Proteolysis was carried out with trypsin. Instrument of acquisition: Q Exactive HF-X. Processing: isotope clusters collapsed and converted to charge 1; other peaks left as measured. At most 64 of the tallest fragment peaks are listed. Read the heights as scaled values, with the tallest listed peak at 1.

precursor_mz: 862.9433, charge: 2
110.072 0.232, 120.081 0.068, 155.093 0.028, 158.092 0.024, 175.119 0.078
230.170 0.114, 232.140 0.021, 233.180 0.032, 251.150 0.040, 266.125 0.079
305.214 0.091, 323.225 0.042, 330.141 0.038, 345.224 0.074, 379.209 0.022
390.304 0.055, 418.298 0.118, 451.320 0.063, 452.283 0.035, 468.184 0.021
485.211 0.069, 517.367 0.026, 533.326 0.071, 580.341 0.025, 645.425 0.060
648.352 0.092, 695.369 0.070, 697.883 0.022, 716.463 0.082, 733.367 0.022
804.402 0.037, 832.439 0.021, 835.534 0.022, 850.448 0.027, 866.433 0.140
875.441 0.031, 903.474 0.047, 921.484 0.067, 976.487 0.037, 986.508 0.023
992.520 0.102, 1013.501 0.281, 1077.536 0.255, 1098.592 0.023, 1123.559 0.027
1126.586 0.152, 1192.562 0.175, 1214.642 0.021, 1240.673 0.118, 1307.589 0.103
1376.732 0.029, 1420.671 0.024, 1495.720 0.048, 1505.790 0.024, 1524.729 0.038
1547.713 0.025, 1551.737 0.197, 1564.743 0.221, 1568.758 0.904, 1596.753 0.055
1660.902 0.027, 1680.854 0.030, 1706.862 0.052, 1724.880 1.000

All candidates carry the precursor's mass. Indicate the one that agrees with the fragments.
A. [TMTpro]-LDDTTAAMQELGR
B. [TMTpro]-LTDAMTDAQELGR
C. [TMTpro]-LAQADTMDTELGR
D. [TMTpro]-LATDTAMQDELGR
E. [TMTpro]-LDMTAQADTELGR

The answer is [TMTpro]-LDDTTAAMQELGR, option A.

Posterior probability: 99%
Ions assigned: 175.119 y1; 232.140 y2; 345.224 y3; 733.367 y6; 804.402 y7; 875.441 y8; 976.487 y9; 1077.536 y10; 1192.562 y11; 1307.589 y12; 418.298 b1; 533.326 b2; 648.352 b3; 850.448 b5; 921.484 b6; 992.520 b7; 1123.559 b8; 158.092 y1-NH3; 832.439 b5-H2O; 903.474 b6-H2O; 390.304 a1; 1724.880 precursor; 305.214 tag ion